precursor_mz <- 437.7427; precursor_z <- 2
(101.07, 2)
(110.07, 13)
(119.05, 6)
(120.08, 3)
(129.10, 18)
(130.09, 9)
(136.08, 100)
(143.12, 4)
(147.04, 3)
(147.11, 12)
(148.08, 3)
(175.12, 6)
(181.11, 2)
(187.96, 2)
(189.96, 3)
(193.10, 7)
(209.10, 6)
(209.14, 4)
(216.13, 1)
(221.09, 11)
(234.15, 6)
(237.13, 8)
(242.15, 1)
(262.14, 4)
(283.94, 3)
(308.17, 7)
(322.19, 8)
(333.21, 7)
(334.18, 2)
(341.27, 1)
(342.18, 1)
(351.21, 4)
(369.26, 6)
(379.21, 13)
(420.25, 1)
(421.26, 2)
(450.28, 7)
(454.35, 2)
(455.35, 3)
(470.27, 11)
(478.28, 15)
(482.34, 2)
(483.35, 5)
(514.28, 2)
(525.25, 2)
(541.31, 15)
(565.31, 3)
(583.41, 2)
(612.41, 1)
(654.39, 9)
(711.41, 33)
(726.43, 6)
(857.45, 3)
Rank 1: YGLAHVSK (confidence 99%)
PTMs: none
Elemental formula: C40H63N11O11
Calculated mass: 873.4709 Da
Precursor mass error: -0.0 ppm
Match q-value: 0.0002
From protein: Alpha-L-iduronidase (IDUA, P35475)
Taxon: Homo sapiens
Residues whose order the peaks leave open: none
Peak labels:
| m/z | ion |
|---|---|
| 110.07 | imm H |
| 129.10 | y1-H2O |
| 130.09 | y1-NH3 |
| 136.08 | imm Y |
| 147.11 | y1 |
| 181.11 | int(AH-CO) |
| 193.10 | a2 |
| 209.10 | int(AH) |
| 209.14 | int(HV-CO) |
| 216.13 | y2-H2O |
| 221.09 | b2 |
| 234.15 | y2 |
| 237.13 | int(HV) |
| 242.15 | int(GLA) |
| 308.17 | int(AHV) |
| 322.19 | int(LAH) |
| 333.21 | y3 |
| 334.18 | b3 |
| 379.21 | int(GLAH) |
| 421.26 | int(LAHV) |
| 470.27 | y4 |
| 541.31 | y5 |
| 654.39 | y6 |
| 711.41 | y7 |

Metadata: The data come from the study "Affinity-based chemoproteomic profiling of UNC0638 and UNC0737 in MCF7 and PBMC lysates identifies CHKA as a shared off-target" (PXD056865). Biological source: Homo sapiens. Experimental condition: strain: peripheral blood mononuclear cells; material: whole cell lysate; extract: affinity pull-down on immobilised UNC0965 (biotinylated UNC0638). Enzymatic digestion was performed using trypsin. Instrument used: Q Exactive. Fragment m/z values are singly charged equivalents where a charge could be assigned, and as recorded otherwise.